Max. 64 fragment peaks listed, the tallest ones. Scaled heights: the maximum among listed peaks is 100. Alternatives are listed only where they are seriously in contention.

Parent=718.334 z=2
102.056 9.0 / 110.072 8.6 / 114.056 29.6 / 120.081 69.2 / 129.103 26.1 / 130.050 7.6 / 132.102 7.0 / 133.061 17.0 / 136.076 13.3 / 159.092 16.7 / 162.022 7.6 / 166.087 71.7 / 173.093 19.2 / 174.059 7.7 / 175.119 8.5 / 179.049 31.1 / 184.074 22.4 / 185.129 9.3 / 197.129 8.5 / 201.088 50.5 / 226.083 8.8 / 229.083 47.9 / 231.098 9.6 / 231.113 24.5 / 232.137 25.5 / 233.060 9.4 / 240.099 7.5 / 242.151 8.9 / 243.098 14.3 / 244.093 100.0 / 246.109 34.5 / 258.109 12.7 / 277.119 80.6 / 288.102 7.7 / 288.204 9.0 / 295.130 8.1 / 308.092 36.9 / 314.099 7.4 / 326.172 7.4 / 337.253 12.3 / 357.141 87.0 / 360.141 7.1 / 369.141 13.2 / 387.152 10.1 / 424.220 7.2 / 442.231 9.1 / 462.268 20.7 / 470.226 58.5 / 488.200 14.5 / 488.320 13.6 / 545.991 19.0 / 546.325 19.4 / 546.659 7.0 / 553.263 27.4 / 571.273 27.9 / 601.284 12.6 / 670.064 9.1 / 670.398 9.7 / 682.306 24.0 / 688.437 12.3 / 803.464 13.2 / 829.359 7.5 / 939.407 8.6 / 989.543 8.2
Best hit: (+42.01)-ADQLTEEQIAEF
Confidence: almost certain, 99%
PTMs: acetylation on the N-terminus | Share of listed intensity explained: 59% | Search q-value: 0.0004 | Measured neutral mass: 1434.653 Da | Stretches of unproven order: Q8-A10
Annotated peaks: imm. E (102.056); b1+ (114.056); imm. F (120.081); y1+ (166.087); internal-IA (185.129); a2+ (201.088); b2+ (229.083); internal-TE (231.098); internal-EQ-H2O (240.099); internal-QL (242.151); internal-DQ (244.093); internal-EQ (258.109); y2-H2O+ (277.119); y2+ (295.130); b3+ (357.141); internal-TEE (360.141); internal-EEQ-H2O (369.141); internal-EEQ (387.152); a4+ (442.231); b4+ (470.226); internal-TEEQ (488.200); b5-H2O+ (553.263); b5+ (571.273); b6-H2O+ (682.306); b7+ (829.359); b8-H2O+ (939.407)

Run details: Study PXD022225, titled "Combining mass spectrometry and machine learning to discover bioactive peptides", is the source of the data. The material is from Mus musculus. Prep note: protease digestion skipped. Fragmentation | HCD.